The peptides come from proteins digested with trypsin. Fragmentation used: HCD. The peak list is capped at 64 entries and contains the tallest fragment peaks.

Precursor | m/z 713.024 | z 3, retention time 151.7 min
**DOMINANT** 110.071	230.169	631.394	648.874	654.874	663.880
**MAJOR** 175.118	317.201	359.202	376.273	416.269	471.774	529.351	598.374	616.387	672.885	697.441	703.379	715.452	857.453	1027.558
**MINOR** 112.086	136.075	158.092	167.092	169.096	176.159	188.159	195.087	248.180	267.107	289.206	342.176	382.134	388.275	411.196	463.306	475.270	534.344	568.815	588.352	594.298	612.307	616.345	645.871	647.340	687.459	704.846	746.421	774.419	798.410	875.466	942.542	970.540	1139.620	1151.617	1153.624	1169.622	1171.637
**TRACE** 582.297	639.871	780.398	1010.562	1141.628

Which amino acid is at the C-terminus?
That is lysine (K).

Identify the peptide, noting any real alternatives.
[TMT6plex]-STGLDAT[Phospho]LGHEDPASK[TMT6plex] [99%]

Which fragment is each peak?
* 110.071 = H immonium
* 230.169 = tag ion
* 289.206 = a1
* 317.201 = b1
* 376.273 = y1
* 382.134 = internal HED
* 463.306 = y2
* 475.270 = b3
* 534.344 = y3
* 588.352 = b4
* 631.394 = y4
* 703.379 = b5
* 704.846 = b12-H3PO4²⁺
* 746.421 = y5
* 774.419 = b6
* 857.453 = b7-H3PO4
* 875.466 = y6
* 970.540 = b8-H3PO4
* 1027.558 = b9-H3PO4